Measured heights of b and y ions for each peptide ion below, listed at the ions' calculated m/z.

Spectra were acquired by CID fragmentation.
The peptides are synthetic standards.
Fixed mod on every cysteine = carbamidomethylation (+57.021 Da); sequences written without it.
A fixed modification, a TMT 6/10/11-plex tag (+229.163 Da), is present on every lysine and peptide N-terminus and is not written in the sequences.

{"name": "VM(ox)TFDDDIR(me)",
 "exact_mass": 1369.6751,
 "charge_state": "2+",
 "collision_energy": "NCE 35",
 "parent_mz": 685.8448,
 "ms2": [[302.219,8998,"y2"],[329.239,200,"b1"],[417.246,600,"y3"],[476.274,200,"b2"],[532.273,700,"y4"],[647.299,200,"y5"],[794.368,100,"y6"],[839.417,1100,"b5"],[895.416,100,"y7"],[954.444,900,"b6"],[1042.451,200,"y8"],[1069.471,9999,"b7"],[1182.555,900,"b8"]]}

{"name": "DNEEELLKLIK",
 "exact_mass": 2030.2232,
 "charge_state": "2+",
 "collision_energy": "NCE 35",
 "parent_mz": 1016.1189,
 "ms2": [[345.197,600,"b1"],[376.276,3100,"y1"],[459.240,600,"b2"],[489.360,1800,"y2"],[536.897,200,"y5++"],[588.283,1500,"b3"],[593.439,1000,"y6++"],[602.444,2199,"y3"],[657.960,600,"y7++"],[715.401,3798,"b8++"],[717.325,1600,"b4"],[722.481,1300,"y8++"],[771.943,5497,"b9++"],[787.002,800,"y9++"],[828.485,4699,"b10++"],[844.024,9999,"y10++"],[846.368,2900,"b5"],[959.702,6201,"y4"],[1072.786,4299,"y5"],[1185.870,1899,"y6"],[1314.912,1500,"y7"],[1429.794,2400,"b8"],[1443.955,900,"y8"],[1542.878,2300,"b9"],[1572.998,200,"y9"],[1655.962,2500,"b10"],[1687.041,700,"y10"]]}

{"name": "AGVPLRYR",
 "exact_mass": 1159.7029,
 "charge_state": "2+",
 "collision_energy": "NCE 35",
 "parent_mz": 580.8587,
 "ms2": [[175.119,1000,"y1"],[301.207,1999,"b1"],[338.182,1999,"y2"],[358.229,3000,"b2"],[412.271,5000,"b6++"],[430.759,1000,"y7++"],[457.297,9999,"b3"],[493.803,3000,"b7++"],[494.283,1000,"y3"],[554.350,1999,"b4"],[667.434,1999,"b5"],[704.420,8998,"y5"],[823.535,1999,"b6"],[860.510,1999,"y7"],[986.598,3000,"b7"]]}

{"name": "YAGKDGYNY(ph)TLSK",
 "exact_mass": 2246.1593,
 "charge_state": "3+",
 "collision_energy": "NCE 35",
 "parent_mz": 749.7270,
 "ms2": [[376.276,700,"y1"],[393.234,600,"b1"],[439.779,500,"b4++"],[463.308,1300,"y2"],[464.271,700,"b2"],[497.292,9999,"b5++"],[521.292,300,"b3"],[525.803,800,"b6++"],[576.392,800,"y3"],[607.335,1200,"b7++"],[627.802,100,"y8++"],[664.356,1500,"b8++"],[677.440,900,"y4"],[685.316,100,"y9++"],[785.871,800,"b9++"],[836.395,1200,"b10++"],[863.945,200,"y10++"],[878.550,500,"b4"],[892.937,1400,"b11++"],[920.469,500,"y5"],[927.974,1700,"y12++"],[936.453,300,"b12++"],[993.577,400,"b5"],[1034.512,800,"y6"],[1050.598,100,"b6"],[1197.575,200,"y7"],[1254.597,3100,"y8"],[1369.624,100,"y9"]]}

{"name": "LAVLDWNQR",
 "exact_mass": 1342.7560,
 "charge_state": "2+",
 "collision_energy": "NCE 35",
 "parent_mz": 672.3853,
 "ms2": [[343.254,1100,"b1"],[414.291,1300,"b2"],[513.360,1400,"b3"],[603.300,9999,"y4"],[626.444,900,"b4"],[718.327,500,"y5"],[741.471,9501,"b5"],[831.411,900,"y6"],[927.550,400,"b6"],[930.479,800,"y7"],[1001.516,1700,"y8"],[1041.593,400,"b7"],[1169.652,300,"b8"]]}

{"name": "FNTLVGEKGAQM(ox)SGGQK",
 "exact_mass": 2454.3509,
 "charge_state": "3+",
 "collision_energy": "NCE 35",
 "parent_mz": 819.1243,
 "ms2": [[674.405,200,"b8++"],[705.409,200,"y5"],[733.414,100,"y10++"],[797.935,9999,"y11++"],[802.464,100,"b11++"],[804.482,200,"b5"],[875.980,100,"y13++"],[990.546,100,"b7"],[1040.067,100,"y16++"]]}

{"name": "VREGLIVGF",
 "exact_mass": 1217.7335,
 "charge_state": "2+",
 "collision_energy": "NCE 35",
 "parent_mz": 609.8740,
 "ms2": [[223.108,1000,"y2"],[322.176,500,"y3"],[329.239,200,"b1"],[336.206,300,"b4++"],[392.748,1899,"b5++"],[435.260,4299,"y4"],[449.290,6899,"b6++"],[485.340,4299,"b2"],[498.824,9999,"b7++"],[527.335,7201,"b8++"],[614.382,100,"b3"],[671.404,200,"b4"],[784.488,1400,"b5"],[890.509,500,"y8"],[897.572,4599,"b6"],[996.640,1899,"b7"],[1053.662,600,"b8"]]}

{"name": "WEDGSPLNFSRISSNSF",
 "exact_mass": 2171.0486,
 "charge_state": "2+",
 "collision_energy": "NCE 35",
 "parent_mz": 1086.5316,
 "ms2": [[416.250,800,"b1"],[541.225,100,"y5"],[545.292,1600,"b2"],[654.309,300,"y6"],[660.319,9999,"b3"],[717.341,500,"b4"],[759.881,900,"b11++"],[804.373,1700,"b5"],[810.410,200,"y7"],[814.389,100,"y15++"],[816.423,400,"b12++"],[859.939,300,"b13++"],[897.442,600,"y8"],[901.425,100,"b6"],[903.455,400,"b14++"],[960.476,2900,"b15++"],[1003.992,1899,"b16++"],[1014.509,1100,"b7"],[1044.511,800,"y9"],[1128.552,800,"b8"],[1158.554,600,"y10"],[1271.638,200,"y11"],[1275.621,600,"b9"],[1362.653,200,"b10"],[1368.691,2099,"y12"],[1455.723,400,"y13"],[1512.744,9701,"y14"],[1518.754,200,"b11"],[1627.771,1000,"y15"],[1631.838,100,"b12"],[1756.814,700,"y16"]]}

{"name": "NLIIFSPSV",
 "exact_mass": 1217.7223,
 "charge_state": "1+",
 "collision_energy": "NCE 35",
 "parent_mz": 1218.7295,
 "ms2": [[344.213,400,"b1"],[457.297,2300,"b2"],[570.381,5698,"b3"],[683.465,6601,"b4"],[830.534,7402,"b5"],[917.566,9999,"b6"],[1101.651,900,"b8"]]}